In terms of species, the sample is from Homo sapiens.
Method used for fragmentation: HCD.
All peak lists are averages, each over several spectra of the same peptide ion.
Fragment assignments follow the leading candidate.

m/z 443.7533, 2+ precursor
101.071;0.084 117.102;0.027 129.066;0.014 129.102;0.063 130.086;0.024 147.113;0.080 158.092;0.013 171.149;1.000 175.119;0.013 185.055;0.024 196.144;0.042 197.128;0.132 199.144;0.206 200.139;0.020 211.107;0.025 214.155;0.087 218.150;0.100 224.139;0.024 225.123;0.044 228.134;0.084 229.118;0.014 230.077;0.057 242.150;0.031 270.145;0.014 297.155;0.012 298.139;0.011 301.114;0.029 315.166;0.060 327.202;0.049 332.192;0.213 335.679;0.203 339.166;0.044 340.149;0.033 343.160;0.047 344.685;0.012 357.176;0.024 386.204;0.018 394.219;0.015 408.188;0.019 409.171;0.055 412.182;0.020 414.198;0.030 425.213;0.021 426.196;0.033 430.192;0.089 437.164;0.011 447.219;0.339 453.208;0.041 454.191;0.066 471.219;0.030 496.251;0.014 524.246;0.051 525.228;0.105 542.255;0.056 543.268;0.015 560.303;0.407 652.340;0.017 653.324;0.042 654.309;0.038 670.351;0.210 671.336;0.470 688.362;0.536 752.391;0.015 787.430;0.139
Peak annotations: 101.071 immonium Q; 129.102 y1-H2O; 130.086 y1-NH3; 147.113 y1; 171.149 a2; 199.144 b2; 200.139 y2-H2O; 214.155 int(QI-CO); 218.150 y2; 228.134 int(VQ); 229.118 int(ID); 230.077 int(DN); 242.150 int(QI); 301.114 int(DNA); 315.166 y3-NH3; 327.202 b3; 332.192 y3; 335.679 y6-H2O 2+; 343.160 int(IDN); 344.685 y6 2+; 357.176 int(QID); 394.219 y7 2+; 414.198 int(IDNA); 430.192 y4-NH3; 447.219 y4; 471.219 int(QIDN); 560.303 y5; 670.351 y6-H2O; 671.336 y6-NH3; 688.362 y6; 787.430 y7
Best match: VVQIDNAK
Probability correct: 0.99
Next best: -
Chemical formula: C38H67N11O13
Bond coverage: 7 of 7